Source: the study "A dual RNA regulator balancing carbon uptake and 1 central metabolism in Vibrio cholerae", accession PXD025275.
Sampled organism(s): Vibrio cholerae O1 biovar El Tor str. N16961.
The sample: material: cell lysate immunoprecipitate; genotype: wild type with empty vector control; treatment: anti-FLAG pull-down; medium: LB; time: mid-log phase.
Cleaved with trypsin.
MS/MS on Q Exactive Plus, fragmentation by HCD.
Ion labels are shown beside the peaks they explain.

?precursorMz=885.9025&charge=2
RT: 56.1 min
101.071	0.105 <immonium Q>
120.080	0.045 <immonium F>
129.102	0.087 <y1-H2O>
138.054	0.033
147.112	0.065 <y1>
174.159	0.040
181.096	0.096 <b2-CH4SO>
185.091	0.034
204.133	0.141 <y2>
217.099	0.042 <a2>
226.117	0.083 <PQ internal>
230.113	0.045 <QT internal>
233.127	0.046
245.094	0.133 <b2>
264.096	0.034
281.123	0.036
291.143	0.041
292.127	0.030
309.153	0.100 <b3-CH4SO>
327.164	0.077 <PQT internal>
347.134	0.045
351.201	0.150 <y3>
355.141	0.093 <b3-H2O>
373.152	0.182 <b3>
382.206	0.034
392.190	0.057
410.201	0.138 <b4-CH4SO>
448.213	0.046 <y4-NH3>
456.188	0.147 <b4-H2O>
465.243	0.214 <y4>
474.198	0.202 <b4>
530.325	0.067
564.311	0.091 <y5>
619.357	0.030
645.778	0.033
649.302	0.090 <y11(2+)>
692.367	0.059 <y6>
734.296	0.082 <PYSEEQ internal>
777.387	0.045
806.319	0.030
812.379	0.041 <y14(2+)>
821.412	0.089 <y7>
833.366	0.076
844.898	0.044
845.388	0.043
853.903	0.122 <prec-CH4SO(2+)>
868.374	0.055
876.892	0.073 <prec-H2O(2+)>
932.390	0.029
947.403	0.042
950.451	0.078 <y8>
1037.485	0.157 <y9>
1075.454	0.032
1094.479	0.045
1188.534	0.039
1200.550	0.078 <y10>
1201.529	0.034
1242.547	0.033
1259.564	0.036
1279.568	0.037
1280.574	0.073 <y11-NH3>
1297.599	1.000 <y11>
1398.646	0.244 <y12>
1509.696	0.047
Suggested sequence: M[Oxidation]PQTPYSEEQVNFGK (0.99)
Modifications: oxidation on M1; Theoretical neutral mass: 1769.7931 Da; Error: -1.5 ppm; Intensity explained: 78%; Bond coverage: 14 of 14; Protein's organism: Vibrio cholerae; Stretches of unproven order: none